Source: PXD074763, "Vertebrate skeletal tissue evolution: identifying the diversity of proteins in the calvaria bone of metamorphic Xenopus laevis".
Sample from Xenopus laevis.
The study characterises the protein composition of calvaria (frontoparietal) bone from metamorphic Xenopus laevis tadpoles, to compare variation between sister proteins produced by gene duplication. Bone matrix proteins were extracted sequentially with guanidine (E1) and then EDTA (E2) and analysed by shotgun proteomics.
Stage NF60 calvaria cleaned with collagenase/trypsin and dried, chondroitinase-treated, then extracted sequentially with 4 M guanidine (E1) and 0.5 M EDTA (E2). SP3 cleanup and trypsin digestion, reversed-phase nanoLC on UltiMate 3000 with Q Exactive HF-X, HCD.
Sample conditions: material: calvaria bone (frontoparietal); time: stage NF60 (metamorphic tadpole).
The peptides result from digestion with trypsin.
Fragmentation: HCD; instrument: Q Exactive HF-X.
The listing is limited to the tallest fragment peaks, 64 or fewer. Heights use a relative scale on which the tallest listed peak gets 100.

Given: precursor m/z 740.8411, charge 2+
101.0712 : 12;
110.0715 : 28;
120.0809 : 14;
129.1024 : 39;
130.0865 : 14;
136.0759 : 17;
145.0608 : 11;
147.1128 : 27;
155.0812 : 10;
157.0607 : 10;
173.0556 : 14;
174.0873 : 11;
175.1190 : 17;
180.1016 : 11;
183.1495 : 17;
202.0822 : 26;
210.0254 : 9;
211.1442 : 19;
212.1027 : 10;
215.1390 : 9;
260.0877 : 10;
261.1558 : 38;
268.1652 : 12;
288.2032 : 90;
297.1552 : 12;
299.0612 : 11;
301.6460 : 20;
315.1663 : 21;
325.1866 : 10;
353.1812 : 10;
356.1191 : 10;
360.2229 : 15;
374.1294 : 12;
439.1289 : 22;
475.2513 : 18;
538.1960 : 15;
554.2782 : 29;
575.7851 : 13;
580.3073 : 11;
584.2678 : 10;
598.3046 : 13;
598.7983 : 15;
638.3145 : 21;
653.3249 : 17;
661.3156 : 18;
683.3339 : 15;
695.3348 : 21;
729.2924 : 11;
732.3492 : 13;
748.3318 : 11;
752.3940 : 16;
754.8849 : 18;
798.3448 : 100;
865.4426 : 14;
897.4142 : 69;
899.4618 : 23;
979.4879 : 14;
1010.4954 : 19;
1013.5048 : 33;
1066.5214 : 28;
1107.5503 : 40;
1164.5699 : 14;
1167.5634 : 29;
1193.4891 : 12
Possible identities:
#1 GDSGGPLVC[Carbamidomethyl]YDVNK - near certain, 99%
Monoisotopic mass: 1479.6664 Da
Share of listed intensity explained: 50%
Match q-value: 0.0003
Precursor neutral mass: 1479.668 Da
Order taken from the database: G1-D2
Fragment assignments: 798.3448 is y6, 897.4142 is y7, 1107.5503 is y9, 129.1024 is y1-H2O, 261.1558 is y2, 554.2782 is y9 2+, 147.1128 is y1, 202.0822 is internal SGG, 439.1289 is internal C[Carbamidomethyl]YD, 638.3145 is y5, 1010.4954 is y8, 475.2513 is y4, 136.0759 is immonium Y, 683.3339 is b8, 538.1960 is internal VC[Carbamidomethyl]YD, 360.2229 is y3, 130.0865 is y1-NH3, 173.0556 is b2, 1164.5699 is y10, 268.1652 is internal GPL, 374.1294 is b5, 748.3318 is internal PLVC[Carbamidomethyl]YD, 145.0608 is a2, 325.1866 is internal GGPL, 260.0877 is b3, 212.1027 is internal GGP, 356.1191 is b5-H2O, 584.2678 is b7